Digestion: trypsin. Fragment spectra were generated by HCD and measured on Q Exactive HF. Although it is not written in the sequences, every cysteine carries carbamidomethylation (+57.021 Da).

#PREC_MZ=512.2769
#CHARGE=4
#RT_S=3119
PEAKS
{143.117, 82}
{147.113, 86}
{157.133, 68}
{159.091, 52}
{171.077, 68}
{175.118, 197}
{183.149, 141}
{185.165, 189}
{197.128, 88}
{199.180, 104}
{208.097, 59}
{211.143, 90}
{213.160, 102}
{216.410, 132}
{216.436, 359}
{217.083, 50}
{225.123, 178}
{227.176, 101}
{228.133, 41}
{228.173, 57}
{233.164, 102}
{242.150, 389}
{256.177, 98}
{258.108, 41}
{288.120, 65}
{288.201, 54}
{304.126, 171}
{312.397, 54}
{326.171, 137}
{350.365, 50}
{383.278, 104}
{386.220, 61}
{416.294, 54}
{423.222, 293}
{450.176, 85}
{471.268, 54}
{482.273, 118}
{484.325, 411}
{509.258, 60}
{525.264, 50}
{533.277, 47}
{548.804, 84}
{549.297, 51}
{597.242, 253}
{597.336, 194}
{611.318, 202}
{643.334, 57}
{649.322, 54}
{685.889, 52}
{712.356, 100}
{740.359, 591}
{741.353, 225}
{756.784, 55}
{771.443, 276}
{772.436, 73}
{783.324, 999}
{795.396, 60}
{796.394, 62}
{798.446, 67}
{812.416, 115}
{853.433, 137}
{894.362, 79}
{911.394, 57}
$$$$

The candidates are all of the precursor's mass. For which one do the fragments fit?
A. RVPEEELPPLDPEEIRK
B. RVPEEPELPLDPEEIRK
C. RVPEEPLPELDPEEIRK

(A)

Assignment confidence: 99%
Fragment ions:
mz,ion
740.359,b6
423.222,int(PPLD)
771.443,y6
611.318,b5
597.336,y10++
853.433,b7
326.171,int(VPE)
482.273,b4
256.177,b2
147.113,y1
548.804,y9++
386.220,y6++
416.294,y3
649.322,int(PPLDPE)